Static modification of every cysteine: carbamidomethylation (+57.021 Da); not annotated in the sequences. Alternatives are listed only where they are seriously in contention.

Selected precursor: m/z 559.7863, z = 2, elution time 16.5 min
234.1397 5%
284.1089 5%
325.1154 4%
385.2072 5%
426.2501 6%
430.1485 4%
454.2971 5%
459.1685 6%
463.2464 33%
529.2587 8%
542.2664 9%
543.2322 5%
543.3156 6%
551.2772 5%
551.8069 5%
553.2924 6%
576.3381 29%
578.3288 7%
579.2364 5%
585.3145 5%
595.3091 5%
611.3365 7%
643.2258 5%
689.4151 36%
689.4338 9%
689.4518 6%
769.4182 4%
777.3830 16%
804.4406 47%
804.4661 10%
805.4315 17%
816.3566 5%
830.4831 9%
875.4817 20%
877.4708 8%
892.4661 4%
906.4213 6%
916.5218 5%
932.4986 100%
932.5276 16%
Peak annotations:
234.14  y2
430.15  b5
463.25  y5
543.23  b6
551.28  prec-NH3++
576.34  y6
689.42  y7
804.44  y8
875.48  y9
932.50  y10
Proposed sequence: DAGADLISAASK - medium, 80%; alternatively DAGADLLSAASK - very low, 20%
Measured neutral mass: 1117.558 Da

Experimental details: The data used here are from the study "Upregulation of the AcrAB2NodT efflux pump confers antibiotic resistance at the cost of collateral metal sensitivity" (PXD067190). The analysed material came from Caulobacter vibrioides. Exponential cultures treated 1 h with 190 µM CuSO4, fixed in paraformaldehyde, lysed by cell disruption with SDS; FASP digestion; nanoElute C18 nano-LC on timsTOF Pro with PASEF acquisition. Recorded for this sample: material: whole cells (total protein fraction). Proteolytic enzyme: trypsin. Measured on timsTOF Pro.